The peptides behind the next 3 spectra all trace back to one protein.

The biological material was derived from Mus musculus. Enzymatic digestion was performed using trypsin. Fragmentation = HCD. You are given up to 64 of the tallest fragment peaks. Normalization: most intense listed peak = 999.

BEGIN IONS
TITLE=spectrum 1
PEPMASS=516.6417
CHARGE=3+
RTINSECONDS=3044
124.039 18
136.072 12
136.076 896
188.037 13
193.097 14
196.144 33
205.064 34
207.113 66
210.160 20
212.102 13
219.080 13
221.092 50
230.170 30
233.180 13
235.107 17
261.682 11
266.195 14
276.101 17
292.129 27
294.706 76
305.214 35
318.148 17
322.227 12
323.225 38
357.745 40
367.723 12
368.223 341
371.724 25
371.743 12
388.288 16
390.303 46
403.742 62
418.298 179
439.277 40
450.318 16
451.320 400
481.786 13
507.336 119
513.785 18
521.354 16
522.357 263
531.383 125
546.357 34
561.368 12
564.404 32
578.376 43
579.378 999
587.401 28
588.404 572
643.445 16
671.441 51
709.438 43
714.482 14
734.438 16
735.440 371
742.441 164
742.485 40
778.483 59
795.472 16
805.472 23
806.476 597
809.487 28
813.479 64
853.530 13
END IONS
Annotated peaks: y1 (451.320) | y2 (522.357) | y2^2 (261.682) | y3 (579.378) | y4 (742.441) | y4^2 (371.724) | y5 (813.479) | b1 (418.298) | b2 (531.383) | b3 (588.404) | b4 (735.440) | b5 (806.476) | y3-H2O (561.368) | b4-CH4SO (671.441) | a1 (390.303) | a5 (778.483) | internal YG-CO (193.097) | internal GM(ox) (205.064) | internal AY-CO (207.113) | internal M(ox)A (219.080) | internal YG (221.092) | internal AY (235.107) | internal GM(ox)A (276.101) | internal AYG (292.129) | internal IGM(ox) (318.148) | imm Y (136.076) | whole tag (305.214)
Suggested sequence: (tmtpro)-IIGM(ox)AYGAK(tmtpro) (near certain, 99%)

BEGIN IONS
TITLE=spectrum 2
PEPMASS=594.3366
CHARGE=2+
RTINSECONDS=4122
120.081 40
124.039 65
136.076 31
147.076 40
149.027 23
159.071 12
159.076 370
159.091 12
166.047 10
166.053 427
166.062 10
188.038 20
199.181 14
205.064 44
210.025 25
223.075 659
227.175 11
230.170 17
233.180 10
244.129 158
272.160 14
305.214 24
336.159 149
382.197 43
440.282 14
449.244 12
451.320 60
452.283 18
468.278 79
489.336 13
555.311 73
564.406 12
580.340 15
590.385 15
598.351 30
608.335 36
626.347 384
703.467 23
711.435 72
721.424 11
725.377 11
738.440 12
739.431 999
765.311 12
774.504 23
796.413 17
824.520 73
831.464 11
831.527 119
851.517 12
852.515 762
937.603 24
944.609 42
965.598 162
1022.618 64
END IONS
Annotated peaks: y1 (166.053) | y2 (223.075) | y3 (336.159) | y4 (449.244) | b1 (468.278) | b2 (555.311) | b3 (626.347) | b4 (739.431) | b5 (852.515) | b6 (965.598) | b7 (1022.618) | y2-CH4SO (159.076) | y2-H2O (205.064) | y3-CH4SO (272.160) | b3-H2O (608.335) | b4-H2O (721.424) | a1 (440.282) | a3 (598.351) | a4 (711.435) | a5 (824.520) | a6 (937.603) | internal LI-CO (199.181) | internal LI (227.175) | imm Y (136.076) | whole tag (305.214)
Suggested sequence: (tmtpro)-YSALIIGM(ox) (near certain, 99%)

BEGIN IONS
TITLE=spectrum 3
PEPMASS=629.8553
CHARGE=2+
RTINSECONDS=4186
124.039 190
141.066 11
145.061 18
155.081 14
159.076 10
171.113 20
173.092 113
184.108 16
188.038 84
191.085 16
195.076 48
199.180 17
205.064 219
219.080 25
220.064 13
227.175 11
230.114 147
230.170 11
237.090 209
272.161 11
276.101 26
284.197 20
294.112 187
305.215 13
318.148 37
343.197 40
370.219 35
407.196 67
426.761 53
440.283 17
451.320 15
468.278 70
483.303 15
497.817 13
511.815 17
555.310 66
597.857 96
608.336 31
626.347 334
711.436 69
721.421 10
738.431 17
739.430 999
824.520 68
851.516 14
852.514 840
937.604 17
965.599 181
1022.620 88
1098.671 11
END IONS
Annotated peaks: y2 (237.090) | y3 (294.112) | y4 (407.196) | b1 (468.278) | b2 (555.310) | b3 (626.347) | b4 (739.430) | b5 (852.514) | b6 (965.599) | b7 (1022.620) | y2-CH4SO (173.092) | y2-H2O (219.080) | y3-CH4SO (230.114) | y3-H2O (276.101) | y4-CH4SO (343.197) | b3-H2O (608.336) | b4-H2O (721.421) | a1 (440.283) | a4 (711.436) | a5 (824.520) | a6 (937.604) | precursor-CH4SO^2 (597.857) | internal SA-H2O (141.066) | internal SA (159.076) | internal IG (171.113) | internal LI-CO (199.180) | internal GM(ox) (205.064) | internal LI (227.175) | internal SAL (272.161) | internal IIG (284.197) | internal IGM(ox) (318.148) | whole tag (305.215)
Suggested sequence: (tmtpro)-YSALIIGM(ox)A (near certain, 99%)

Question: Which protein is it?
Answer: ATP synthase F(0) complex subunit e, mitochondrial (Atp5me, Q06185).

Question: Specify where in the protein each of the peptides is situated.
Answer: YSALIIGM (16-23), YSALIIGMA (16-24), IIGMAYGAK (20-28).

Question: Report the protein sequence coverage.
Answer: That is 13 of 71 residues, so 18%.